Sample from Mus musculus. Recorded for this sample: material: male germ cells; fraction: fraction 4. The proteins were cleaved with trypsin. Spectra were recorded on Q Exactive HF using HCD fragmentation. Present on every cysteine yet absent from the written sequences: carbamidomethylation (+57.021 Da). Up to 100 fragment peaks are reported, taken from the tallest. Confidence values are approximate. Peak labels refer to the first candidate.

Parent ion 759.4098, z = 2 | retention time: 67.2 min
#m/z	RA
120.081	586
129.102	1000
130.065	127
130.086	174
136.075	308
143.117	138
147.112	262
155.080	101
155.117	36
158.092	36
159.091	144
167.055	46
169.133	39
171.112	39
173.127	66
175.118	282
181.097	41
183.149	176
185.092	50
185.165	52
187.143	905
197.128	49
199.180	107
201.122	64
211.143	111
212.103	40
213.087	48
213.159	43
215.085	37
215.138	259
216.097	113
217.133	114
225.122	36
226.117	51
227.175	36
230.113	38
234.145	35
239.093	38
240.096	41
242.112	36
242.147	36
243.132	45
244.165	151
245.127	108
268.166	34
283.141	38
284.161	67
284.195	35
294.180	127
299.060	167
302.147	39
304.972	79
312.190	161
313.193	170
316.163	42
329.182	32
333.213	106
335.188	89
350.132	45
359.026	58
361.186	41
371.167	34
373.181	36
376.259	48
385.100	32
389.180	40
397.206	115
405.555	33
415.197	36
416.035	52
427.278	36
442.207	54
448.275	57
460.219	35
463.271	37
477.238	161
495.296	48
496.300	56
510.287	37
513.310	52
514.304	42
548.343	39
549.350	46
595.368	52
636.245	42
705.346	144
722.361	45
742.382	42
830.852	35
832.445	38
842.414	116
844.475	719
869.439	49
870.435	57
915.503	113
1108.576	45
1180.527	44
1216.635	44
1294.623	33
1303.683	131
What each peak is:
| m/z | ion |
|---|---|
| 147.112 | y1 |
| 234.145 | y2 |
| 335.188 | y3 |
| 448.275 | y4 |
| 844.475 | y8 |
| 915.503 | y9 |
| 1216.635 | y12 |
| 1303.683 | y13 |
| 215.138 | b2 |
| 129.102 | y1-H2O |
| 130.086 | y1-NH3 |
| 197.128 | b2-H2O |
| 284.161 | b3-H2O |
| 187.143 | a2 |
| 226.117 | int. APG |
| 242.112 | int. SGP |
| 268.166 | int. PGL |
| 302.147 | int. GPF |
| 316.163 | int. PFA |
| 389.180 | int. SGPF |
| 397.206 | int. PGLE |
| 510.287 | int. PGLEI |
| 120.081 | imm F |
Suggested sequence: TISGPFAPGLEITSK, confident
PTMs: none
Molecular formula: C69H112N16O22
Monoisotopic mass: 1516.8137 Da
Error: -5.7 ppm
Matched intensity: 47%
Backbone bonds with an ion: 8 of 14
Protein match: Neurobeachin like 1 (Nbeal1, E9PYP2)
Protein's organism: Mus musculus
Residues the ladder does not order: T1-I2, G4-F6, P8-E11